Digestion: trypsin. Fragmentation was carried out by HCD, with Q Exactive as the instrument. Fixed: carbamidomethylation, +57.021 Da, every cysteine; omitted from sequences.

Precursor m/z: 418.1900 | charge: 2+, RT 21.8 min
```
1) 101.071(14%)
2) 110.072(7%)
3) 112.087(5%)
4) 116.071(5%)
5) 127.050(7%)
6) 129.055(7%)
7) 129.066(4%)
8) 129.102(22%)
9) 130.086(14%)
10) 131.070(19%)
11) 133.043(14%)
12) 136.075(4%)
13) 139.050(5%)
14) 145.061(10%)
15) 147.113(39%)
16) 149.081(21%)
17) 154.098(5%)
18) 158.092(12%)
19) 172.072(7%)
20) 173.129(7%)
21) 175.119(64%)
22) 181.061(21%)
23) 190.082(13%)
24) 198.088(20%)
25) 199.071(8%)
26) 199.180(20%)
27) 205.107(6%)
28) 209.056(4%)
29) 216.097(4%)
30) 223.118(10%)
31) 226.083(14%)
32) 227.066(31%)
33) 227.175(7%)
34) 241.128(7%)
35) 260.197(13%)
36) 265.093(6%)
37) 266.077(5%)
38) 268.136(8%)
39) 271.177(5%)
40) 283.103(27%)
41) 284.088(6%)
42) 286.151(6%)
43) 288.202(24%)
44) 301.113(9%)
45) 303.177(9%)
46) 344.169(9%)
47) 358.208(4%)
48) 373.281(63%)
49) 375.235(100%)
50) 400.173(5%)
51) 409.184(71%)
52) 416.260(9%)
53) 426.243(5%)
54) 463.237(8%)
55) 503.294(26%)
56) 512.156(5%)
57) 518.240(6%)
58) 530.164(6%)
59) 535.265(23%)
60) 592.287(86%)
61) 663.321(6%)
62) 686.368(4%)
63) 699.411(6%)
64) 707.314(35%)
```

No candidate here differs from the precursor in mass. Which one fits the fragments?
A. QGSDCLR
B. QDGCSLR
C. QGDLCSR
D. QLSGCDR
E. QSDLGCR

B

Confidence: 0.99
What each peak is:
  101.071 a1
  112.087 R-NH3 immonium
  133.043 C(cam) immonium
  158.092 y1-NH3
  175.119 y1
  216.097 a2
  226.083 b2-H2O
  227.066 b2-NH3
  268.136 y4++
  271.177 y2-NH3
  283.103 b3-H2O
  284.088 b3-NH3
  288.202 y2
  301.113 b3
  358.208 y3-NH3
  375.235 y3
  409.184 precursor-H2O++
  518.240 y4-NH3
  530.164 b5-H2O
  535.265 y4
  592.287 y5
  707.314 y6